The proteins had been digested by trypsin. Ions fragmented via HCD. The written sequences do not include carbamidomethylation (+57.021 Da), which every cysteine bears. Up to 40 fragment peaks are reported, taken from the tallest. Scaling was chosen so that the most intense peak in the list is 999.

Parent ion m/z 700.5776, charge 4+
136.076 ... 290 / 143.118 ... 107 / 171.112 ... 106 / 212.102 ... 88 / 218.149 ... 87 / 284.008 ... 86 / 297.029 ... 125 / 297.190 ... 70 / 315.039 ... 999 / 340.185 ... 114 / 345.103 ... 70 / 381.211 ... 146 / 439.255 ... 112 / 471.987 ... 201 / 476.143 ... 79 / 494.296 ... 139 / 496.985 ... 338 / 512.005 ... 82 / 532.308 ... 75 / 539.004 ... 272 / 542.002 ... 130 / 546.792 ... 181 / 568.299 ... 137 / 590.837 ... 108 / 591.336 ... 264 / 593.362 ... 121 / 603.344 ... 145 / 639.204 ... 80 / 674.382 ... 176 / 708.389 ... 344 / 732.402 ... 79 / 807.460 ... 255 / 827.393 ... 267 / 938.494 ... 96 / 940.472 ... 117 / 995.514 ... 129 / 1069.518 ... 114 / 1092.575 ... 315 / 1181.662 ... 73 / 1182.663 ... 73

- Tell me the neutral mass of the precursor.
  Neutral mass = 4 × (m/z − 1.00728) = 2798.281 Da.

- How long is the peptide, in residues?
  Peptide length = 25 residues.

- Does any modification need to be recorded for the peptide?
  The answer is no.

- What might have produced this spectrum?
  1. PLEVEMAGIEYMNDDPGMVDVLYAK 99%

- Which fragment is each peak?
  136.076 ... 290 [immonium Y] / 143.118 ... 107 [internal-GI-28] / 171.112 ... 106 [internal-GI] / 212.102 ... 88 [n/a] / 218.149 ... 87 [y2] / 284.008 ... 86 [n/a] / 297.029 ... 125 [n/a] / 297.190 ... 70 [y5^2] / 315.039 ... 999 [n/a] / 340.185 ... 114 [b3] / 345.103 ... 70 [internal-NDD] / 381.211 ... 146 [y3] / 439.255 ... 112 [b4] / 471.987 ... 201 [n/a] / 476.143 ... 79 [internal-MNDD] / 494.296 ... 139 [y4] / 496.985 ... 338 [n/a] / 512.005 ... 82 [n/a] / 532.308 ... 75 [n/a] / 539.004 ... 272 [n/a] / 542.002 ... 130 [n/a] / 546.792 ... 181 [y10^2] / 568.299 ... 137 [b5] / 590.837 ... 108 [n/a] / 591.336 ... 264 [n/a] / 593.362 ... 121 [y5] / 603.344 ... 145 [n/a] / 639.204 ... 80 [n/a] / 674.382 ... 176 [n/a] / 708.389 ... 344 [y6] / 732.402 ... 79 [n/a] / 807.460 ... 255 [y7] / 827.393 ... 267 [b8] / 938.494 ... 96 [y8] / 940.472 ... 117 [b9] / 995.514 ... 129 [y9] / 1069.518 ... 114 [b10] / 1092.575 ... 315 [y10] / 1181.662 ... 73 [n/a] / 1182.663 ... 73 [n/a]